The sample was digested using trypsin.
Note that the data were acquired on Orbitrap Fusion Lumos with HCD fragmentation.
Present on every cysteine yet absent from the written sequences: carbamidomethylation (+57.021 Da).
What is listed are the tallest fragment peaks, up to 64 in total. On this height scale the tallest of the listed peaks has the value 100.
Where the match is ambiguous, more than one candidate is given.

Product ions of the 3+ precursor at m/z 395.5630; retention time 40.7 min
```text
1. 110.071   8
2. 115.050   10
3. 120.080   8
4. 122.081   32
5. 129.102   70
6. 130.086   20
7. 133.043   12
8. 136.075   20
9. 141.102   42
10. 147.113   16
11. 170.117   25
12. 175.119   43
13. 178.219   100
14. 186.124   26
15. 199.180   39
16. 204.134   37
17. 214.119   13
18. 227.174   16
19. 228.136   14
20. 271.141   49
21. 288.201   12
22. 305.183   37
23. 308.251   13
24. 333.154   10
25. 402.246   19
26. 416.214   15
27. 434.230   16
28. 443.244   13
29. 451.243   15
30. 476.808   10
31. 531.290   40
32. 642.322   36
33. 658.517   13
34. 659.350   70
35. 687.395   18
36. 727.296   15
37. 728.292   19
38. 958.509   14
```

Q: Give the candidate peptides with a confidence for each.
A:
1. ILGK[GG]QENIR	0.99

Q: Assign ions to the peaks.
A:
175.119 y1
199.180 a2
227.174 b2
288.201 y2
402.246 y3
451.243 y6(2+)
531.290 y4
642.322 y5-NH3
659.350 y5
958.509 y7